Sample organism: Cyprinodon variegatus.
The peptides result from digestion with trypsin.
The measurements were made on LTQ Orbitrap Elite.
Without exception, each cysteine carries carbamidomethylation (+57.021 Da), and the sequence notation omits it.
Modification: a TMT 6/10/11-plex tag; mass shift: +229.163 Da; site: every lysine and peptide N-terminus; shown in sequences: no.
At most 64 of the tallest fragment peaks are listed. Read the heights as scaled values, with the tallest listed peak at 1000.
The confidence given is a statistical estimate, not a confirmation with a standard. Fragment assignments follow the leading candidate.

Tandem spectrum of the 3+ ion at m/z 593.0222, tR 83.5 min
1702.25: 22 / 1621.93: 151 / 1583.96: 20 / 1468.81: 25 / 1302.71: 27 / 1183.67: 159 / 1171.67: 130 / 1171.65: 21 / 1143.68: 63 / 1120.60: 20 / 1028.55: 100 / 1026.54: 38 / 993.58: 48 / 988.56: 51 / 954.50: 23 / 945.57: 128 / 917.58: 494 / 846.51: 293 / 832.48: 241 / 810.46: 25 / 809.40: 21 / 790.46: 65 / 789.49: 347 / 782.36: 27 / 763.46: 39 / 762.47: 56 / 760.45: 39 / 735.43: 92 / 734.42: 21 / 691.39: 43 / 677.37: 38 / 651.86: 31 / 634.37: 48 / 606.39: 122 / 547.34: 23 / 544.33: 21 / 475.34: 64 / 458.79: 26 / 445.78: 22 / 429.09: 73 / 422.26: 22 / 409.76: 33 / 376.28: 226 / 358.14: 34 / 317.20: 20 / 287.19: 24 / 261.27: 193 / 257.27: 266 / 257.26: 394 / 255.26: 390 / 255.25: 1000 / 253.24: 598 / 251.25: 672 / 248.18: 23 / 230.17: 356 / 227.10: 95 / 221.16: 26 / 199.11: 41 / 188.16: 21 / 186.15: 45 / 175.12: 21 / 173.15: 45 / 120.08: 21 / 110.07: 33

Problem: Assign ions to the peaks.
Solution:
mz,ion
917.58,a(5)
230.17,tag ion
789.49,b(3)
846.51,b(4)
832.48,y(5)
376.28,y(1)
1171.67,b(7)
945.57,b(5)
606.39,y(3)
735.43,y(4)
475.34,y(2)
1143.68,a(7)
988.56,y(7)
358.14,int. PEM
651.86,b(8)++
1302.71,b(8)
317.20,b(1)

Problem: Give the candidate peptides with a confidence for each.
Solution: SKDGVPEMVK (99%)

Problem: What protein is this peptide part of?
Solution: Alcohol dehydrogenase 1 (A0A3Q2D7Y6), residues 325 to 334 (not unique: other genes encoding it, 1).